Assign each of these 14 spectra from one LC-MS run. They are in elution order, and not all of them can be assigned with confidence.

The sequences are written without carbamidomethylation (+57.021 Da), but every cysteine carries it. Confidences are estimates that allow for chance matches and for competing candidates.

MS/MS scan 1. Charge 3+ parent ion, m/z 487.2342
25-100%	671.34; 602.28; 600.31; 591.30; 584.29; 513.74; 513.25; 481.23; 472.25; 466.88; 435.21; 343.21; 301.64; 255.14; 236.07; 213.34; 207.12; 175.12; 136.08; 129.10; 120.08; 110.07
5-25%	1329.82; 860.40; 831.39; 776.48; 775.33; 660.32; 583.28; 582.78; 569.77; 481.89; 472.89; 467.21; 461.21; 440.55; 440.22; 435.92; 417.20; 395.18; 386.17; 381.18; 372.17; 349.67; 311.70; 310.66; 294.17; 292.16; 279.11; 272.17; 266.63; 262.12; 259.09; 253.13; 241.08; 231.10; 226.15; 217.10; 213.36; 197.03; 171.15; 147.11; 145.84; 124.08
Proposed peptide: (+26)-DHRPPCAQEAPR (90%)
Peak labels: 175.12 [y1]; 272.17 [y2]; 343.21 [y3]; 472.25 [y4]; 600.31 [y5]; 671.34 [y6]; 831.39 [y7]; 513.25 [y9^2+]; 591.30 [y10^2+]; 279.11 [b2]; 435.21 [b3]; 266.63 [b4^2+]; 395.18 [b6^2+]; 860.40 [b7]; 255.14 [y2-NH3]; 583.28 [y5-NH3]; 582.78 [y10-NH3^2+]; 417.20 [b3-H2O]; 386.17 [b6-H2O^2+]; 481.23 [p-H2O^3+]; 294.17 [int. HR]; 110.07 [imm(H)]

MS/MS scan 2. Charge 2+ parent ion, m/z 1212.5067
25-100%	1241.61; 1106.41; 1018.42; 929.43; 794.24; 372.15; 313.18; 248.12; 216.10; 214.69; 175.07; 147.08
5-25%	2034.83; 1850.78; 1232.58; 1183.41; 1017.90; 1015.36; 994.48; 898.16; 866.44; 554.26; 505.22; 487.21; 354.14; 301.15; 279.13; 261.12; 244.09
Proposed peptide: SSSQPSSCCSDPSKPGGNVEGATQ (90%)
Peak labels: 147.08 [y1]; 248.12 [y2]; 505.22 [y5]; 929.43 [y10]; 1241.61 [y13]; 1850.78 [y18]; 2034.83 [y20]; 175.07 [b2]; 487.21 [b5]; 1183.41 [b11]; 301.15 [y3-H2O]; 244.09 [b3-H2O]; 372.15 [b4-H2O]; 216.10 [int. SQ]; 313.18 [int. PSK]; 554.26 [int. PGGNVE]

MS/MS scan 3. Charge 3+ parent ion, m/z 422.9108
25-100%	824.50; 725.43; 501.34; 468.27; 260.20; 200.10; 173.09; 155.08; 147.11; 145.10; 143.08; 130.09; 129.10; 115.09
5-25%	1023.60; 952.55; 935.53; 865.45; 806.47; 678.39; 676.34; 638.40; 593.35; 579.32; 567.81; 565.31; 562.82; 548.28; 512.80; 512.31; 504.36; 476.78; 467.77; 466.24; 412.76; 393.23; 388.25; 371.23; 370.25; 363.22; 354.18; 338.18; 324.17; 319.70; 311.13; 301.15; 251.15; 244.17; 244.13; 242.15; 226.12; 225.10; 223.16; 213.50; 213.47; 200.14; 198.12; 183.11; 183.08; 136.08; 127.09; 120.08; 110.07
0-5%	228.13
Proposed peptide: AATAQVSHLQLK (99%)
Peak labels: 147.11 [y1]; 260.20 [y2]; 388.25 [y3]; 501.34 [y4]; 638.40 [y5]; 319.70 [y5^2+]; 725.43 [y6]; 363.22 [y6^2+]; 824.50 [y7]; 412.76 [y7^2+]; 952.55 [y8]; 476.78 [y8^2+]; 1023.60 [y9]; 512.31 [y9^2+]; 562.82 [y10^2+]; 143.08 [b2]; 244.13 [b3]; 129.10 [y1-H2O]; 130.09 [y1-NH3]; 370.25 [y3-H2O]; 371.23 [y3-NH3]; 935.53 [y8-NH3]; 467.77 [y8-H2O^2+]; 468.27 [y8-NH3^2+]; 226.12 [b3-H2O]; 115.09 [a2]; 145.10 [int. AT-CO]; 155.08 [int. AT-H2O]; 173.09 [int. AT]; 200.10 [int. AQ]; 200.14 [int. QV-CO]; 223.16 [int. HL-CO]; 225.10 [int. SH]; 228.13 [int. QV]; 242.15 [int. LQ]; 251.15 [int. HL]; 301.15 [int. TAQ]; 324.17 [int. VSH]; 338.18 [int. SHL]; 466.24 [int. SHLQ]; 110.07 [imm(H)]

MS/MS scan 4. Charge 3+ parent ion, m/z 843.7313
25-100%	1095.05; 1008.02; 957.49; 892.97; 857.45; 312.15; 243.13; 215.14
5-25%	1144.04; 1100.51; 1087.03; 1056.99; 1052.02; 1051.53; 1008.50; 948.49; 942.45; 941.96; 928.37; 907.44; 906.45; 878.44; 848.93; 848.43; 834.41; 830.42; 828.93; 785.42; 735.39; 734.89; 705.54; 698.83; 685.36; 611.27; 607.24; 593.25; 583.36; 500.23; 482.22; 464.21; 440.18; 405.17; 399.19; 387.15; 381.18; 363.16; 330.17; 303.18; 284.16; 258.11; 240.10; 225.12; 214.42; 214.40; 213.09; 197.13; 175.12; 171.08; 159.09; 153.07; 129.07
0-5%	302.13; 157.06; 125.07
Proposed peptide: ELSSTEAGSTVAGAALRPSHHS(ph)QR (55%) or ELSSTEAGSTVAGAALRPS(ph)HHSQR (35%)
Positional isomers that this scan does not fully resolve.
Peak labels for the first candidate: 175.12 [y1]; 303.18 [y2]; 607.24 [y4]; 928.37 [y7]; 698.83 [y12^2+]; 834.41 [y15^2+]; 906.45 [y17^2+]; 941.96 [y18^2+]; 1056.99 [y20^2+]; 1100.51 [y21^2+]; 1144.04 [y22^2+]; 243.13 [b2]; 330.17 [b3]; 685.36 [y13-H3PO4^2+]; 734.89 [y14-H3PO4^2+]; 785.42 [y15-H3PO4^2+]; 828.93 [y16-H3PO4^2+]; 857.45 [y17-H3PO4^2+]; 892.97 [y18-H3PO4^2+]; 957.49 [y19-H3PO4^2+]; 1008.02 [y20-H3PO4^2+]; 1051.53 [y21-H3PO4^2+]; 1095.05 [y22-H3PO4^2+]; 225.12 [b2-H2O]; 312.15 [b3-H2O]; 399.19 [b4-H2O]; 500.23 [b5-H2O]; 215.14 [a2]; 129.07 [int. AG]; 240.10 [int. EAG-H2O]; 258.11 [int. EAG]; 302.13 [int. TEA]; 735.39 [y14-H3PO4^2+ M+1]

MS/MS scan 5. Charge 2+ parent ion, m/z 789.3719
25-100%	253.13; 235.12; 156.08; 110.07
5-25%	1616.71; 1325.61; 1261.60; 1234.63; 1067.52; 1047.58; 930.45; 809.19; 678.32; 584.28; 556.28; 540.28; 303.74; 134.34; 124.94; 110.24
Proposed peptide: YSIM(ox)HPGTHVWPH (85%)
Peak labels: 156.08 [y1]; 253.13 [y2]; 930.45 [y8]; 1067.52 [y9]; 1325.61 [b11]; 235.12 [y2-H2O]; 584.28 [b5-CH4SO]; 110.07 [imm(H)]

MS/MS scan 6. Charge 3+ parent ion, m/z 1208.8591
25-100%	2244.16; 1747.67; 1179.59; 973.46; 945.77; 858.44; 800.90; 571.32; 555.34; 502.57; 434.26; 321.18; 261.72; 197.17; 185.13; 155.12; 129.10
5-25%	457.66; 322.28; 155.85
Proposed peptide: KIALESEGRPEEQM(ox)ESDNCSGGDDDWTHLSSK at M+1 (55%) or KIALESEGRP(ox)EEQMESDNCSGGDDDWTHLSSK at M+1 (5%)
Positional isomers that this scan does not fully resolve.
Peak labels for the first candidate: 321.18 [y3]; 434.26 [y4]; 571.32 [y5]; 858.44 [y7]; 973.46 [y8]; 555.34 [b5]; 129.10 [y1-H2O]

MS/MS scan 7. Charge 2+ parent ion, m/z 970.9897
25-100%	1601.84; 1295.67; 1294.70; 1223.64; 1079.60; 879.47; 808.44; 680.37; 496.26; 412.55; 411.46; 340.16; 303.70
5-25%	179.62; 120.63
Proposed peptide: ELSSTEAGSTVAGAALRPSH (90%)
Peak labels: 340.16 [y3]; 496.26 [y4]; 680.37 [y6]; 808.44 [y8]; 879.47 [y9]; 1079.60 [y11]; 1223.64 [y13]; 1294.70 [y14]; 1601.84 [b17]

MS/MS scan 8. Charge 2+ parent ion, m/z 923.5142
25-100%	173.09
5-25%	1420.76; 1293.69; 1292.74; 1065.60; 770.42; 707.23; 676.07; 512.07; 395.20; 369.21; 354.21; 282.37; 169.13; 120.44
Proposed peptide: KAVQGGGATPVVGAVQGPVPG (90%)
Peak labels: 173.09 [y2]; 369.21 [y4]; 770.42 [b9]; 1065.60 [b12]; 1292.74 [b15]

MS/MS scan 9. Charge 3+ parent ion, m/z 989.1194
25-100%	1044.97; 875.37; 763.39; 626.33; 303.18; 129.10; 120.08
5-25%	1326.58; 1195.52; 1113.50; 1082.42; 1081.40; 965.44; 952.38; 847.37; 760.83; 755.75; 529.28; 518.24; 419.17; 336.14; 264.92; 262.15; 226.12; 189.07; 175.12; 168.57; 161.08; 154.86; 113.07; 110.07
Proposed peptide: GMFTVSDHPPEQHGMFTVSDHPPEQR at M+2 (90%)
Peak labels: 175.12 [y1]; 303.18 [y2]; 529.28 [y4]; 626.33 [y5]; 763.39 [y6]; 965.44 [y8]; 1044.97 [y18^2+]; 1113.50 [y19^2+]; 189.07 [b2]; 336.14 [b3]; 875.37 [b8]; 1326.58 [b12]; 760.83 [b14^2+]; 419.17 [b4-H2O]; 518.24 [b5-H2O]; 161.08 [a2]; 110.07 [imm(H)]; 120.08 [imm(F)]

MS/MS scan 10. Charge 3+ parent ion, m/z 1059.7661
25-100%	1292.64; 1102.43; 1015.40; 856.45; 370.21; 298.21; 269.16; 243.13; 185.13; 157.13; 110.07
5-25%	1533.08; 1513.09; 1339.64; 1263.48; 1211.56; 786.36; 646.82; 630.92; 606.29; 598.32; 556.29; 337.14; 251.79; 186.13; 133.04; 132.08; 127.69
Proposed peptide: IALESEGRPEEQMESDNCSGGDDDWTHL (90%)
Peak labels: 269.16 [y2]; 370.21 [y3]; 556.29 [y4]; 786.36 [y6]; 1015.40 [y9]; 1102.43 [y10]; 185.13 [b2]; 298.21 [b3]; 856.45 [b8]; 606.29 [b11^2+]; 1339.64 [b12]; 157.13 [a2]; 243.13 [int. LE]; 110.07 [imm(H)]; 133.04 [imm(C(cam))]

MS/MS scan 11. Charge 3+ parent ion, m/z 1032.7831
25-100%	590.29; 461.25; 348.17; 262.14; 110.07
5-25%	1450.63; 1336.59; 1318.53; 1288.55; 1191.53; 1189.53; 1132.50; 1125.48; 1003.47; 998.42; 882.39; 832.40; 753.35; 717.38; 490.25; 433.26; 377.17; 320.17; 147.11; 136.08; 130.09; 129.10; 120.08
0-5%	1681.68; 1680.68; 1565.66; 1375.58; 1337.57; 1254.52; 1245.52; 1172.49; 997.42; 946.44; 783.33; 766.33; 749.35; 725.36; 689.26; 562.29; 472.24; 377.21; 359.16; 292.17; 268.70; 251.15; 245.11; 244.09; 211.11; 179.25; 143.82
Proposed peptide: IN(-nh3)HLEYEDQYKDDNFGEGNDGGILDDK (70%)
Peak labels: 147.11 [y1]; 262.14 [y2]; 377.17 [y3]; 490.25 [y4]; 717.38 [y7]; 832.40 [y8]; 946.44 [y9]; 1003.47 [y10]; 1132.50 [y11]; 1189.53 [y12]; 1336.59 [y13]; 1450.63 [y14]; 1565.66 [y15]; 783.33 [y15^2+]; 1680.68 [y16]; 1172.49 [y21^2+]; 1318.53 [y23^2+]; 211.11 [b2]; 348.17 [b3]; 461.25 [b4]; 590.29 [b5]; 753.35 [b6]; 882.39 [b7]; 997.42 [b8]; 1125.48 [b9]; 1288.55 [b10]; 766.33 [b12^2+]; 129.10 [y1-H2O]; 130.09 [y1-NH3]; 245.11 [y2-NH3]; 359.16 [y3-H2O]; 472.24 [y4-H2O]; 1245.52 [y22-NH3^2+]; 320.17 [a3]; 433.26 [a4]; 562.29 [a5]; 725.36 [a6]; 244.09 [int. DQ]; 251.15 [int. HL]; 292.17 [int. YK]; 110.07 [imm(H)]; 120.08 [imm(F)]; 136.08 [imm(Y)]; 1681.68 [y16 M+1]

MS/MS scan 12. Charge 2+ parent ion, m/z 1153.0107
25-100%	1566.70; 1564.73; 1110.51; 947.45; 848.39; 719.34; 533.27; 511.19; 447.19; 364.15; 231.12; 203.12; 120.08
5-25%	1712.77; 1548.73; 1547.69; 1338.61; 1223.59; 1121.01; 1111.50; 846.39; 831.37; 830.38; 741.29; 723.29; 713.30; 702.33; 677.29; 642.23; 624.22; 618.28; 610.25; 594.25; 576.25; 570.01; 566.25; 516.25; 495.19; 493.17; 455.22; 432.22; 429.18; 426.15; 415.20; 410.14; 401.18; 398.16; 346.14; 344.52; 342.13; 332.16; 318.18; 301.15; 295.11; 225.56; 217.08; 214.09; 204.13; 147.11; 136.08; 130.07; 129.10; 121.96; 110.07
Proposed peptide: MVTDFM(ox)PEDIYVEWTNNGK (99%)
Peak labels: 147.11 [y1]; 204.13 [y2]; 318.18 [y3]; 432.22 [y4]; 533.27 [y5]; 719.34 [y6]; 848.39 [y7]; 947.45 [y8]; 1110.51 [y9]; 1223.59 [y10]; 1338.61 [y11]; 1564.73 [y13]; 231.12 [b2]; 332.16 [b3]; 447.19 [b4]; 594.25 [b5]; 741.29 [b6]; 129.10 [y1-H2O]; 301.15 [y3-NH3]; 415.20 [y4-NH3]; 516.25 [y5-NH3]; 702.33 [y6-NH3]; 830.38 [y7-H2O]; 831.37 [y7-NH3]; 1547.69 [y13-NH3]; 429.18 [b4-H2O]; 576.25 [b5-H2O]; 677.29 [b6-CH4SO]; 723.29 [b6-H2O]; 203.12 [a2]; 713.30 [a6]; 1121.01 [p-CH4SO^2+]; 217.08 [int. TD]; 295.11 [int. FM(ox)]; 342.13 [int. PED]; 346.14 [int. TDF-H2O]; 364.15 [int. TDF]; 410.14 [int. DFM(ox)]; 455.22 [int. PEDI]; 511.19 [int. TDFM(ox)]; 618.28 [int. PEDIY]; 120.08 [imm(F)]; 136.08 [imm(Y)]

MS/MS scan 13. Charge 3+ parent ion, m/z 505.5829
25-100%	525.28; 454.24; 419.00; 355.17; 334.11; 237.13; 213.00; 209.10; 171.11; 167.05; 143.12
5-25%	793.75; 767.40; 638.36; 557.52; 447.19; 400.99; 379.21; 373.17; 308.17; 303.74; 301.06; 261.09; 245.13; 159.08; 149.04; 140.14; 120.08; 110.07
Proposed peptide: AVSDMIMELAVHAQ (99%)
Peak labels: 355.17 [y3]; 454.24 [y4]; 525.28 [y5]; 638.36 [y6]; 767.40 [y7]; 171.11 [b2]; 373.17 [b4]; 143.12 [a2]; 209.10 [int. HA]; 237.13 [int. VH]; 245.13 [int. MI]; 261.09 [int. ME]; 308.17 [int. AVH]; 334.11 [int. SDM]; 379.21 [int. AVHA]; 447.19 [int. SDMI]; 110.07 [imm(H)]

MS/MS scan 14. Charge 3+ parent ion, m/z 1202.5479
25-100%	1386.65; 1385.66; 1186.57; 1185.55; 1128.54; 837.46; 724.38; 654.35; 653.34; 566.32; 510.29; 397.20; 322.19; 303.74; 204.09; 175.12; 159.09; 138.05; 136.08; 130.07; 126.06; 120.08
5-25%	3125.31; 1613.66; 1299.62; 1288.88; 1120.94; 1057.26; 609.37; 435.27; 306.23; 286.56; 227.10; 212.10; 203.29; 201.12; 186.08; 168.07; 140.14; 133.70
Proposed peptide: GPELLVDYQMYDYSLDMWSLGCMLASMIFR at M+1 (75%) or GPELLVDYQ(deam)MYDYSLDMWSLGCMLASMIFR (10%)
The extra dalton could be deamidation or an isotope peak.
Peak labels for the first candidate: 175.12 [y1]; 322.19 [y2]; 435.27 [y3]; 566.32 [y4]; 653.34 [y5]; 837.46 [y7]; 1128.54 [y9]; 1185.55 [y10]; 1385.66 [y12]; 397.20 [b4]; 510.29 [b5]; 609.37 [b6]; 724.38 [b7]; 201.12 [int. SL]; 227.10 [int. PE]; 120.08 [imm(F)]; 136.08 [imm(Y)]; 159.09 [imm(W)]

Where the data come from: This sample is of Homo sapiens origin. Sample details: material: nuclear extract; genotype: doxycycline-inducible 3xFlag-VCX3A; extract: anti-Flag immunoprecipitate. Protease for the digest: trypsin. The instrument was Q Exactive HF, and the fragmentation method was HCD.